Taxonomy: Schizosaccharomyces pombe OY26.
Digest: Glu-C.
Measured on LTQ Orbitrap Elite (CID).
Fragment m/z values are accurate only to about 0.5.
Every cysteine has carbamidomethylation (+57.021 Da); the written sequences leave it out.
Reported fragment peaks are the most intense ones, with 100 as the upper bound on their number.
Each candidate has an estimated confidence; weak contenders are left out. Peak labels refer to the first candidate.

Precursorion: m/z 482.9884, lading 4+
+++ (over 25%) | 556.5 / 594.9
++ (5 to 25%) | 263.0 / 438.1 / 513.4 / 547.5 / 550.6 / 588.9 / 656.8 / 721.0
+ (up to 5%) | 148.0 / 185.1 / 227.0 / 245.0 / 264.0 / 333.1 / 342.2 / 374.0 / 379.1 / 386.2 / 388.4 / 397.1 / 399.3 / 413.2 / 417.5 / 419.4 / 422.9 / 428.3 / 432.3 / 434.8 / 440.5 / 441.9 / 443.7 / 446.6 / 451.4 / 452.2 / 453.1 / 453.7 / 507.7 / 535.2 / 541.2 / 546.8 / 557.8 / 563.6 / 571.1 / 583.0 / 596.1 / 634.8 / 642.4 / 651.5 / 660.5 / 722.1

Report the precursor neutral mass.
Computed: 1927.924 Da. Method: (m/z − 1.00728) × 4.

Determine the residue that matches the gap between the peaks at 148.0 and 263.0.
They sit 115.0 apart, and that matches aspartate (D) (residue mass 115.0).

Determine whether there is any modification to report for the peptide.
Negative.

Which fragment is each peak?
- 148.0: y1+
- 245.0: y2-H2O+
- 263.0: y2+
- 342.2: a3+
- 513.4: b9++ or b14+++
- 556.5: b15+++
- 594.9: b16+++
- 642.4: b6+
- 721.0: b13++

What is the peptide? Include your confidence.
IKKNSARQVNGDEPEDE
Conf.: very high
Other possibilities: none found

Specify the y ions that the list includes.
y1 and y2.

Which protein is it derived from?
Putative proline--tRNA ligase C19C7.06 (prs1, O60155), residues 653 to 669.

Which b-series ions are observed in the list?
b6, b13, b15 and b16.

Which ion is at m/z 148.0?
Ion: y1+. m/z: 148.0. Corresponds to the last residue (E), charge 1+.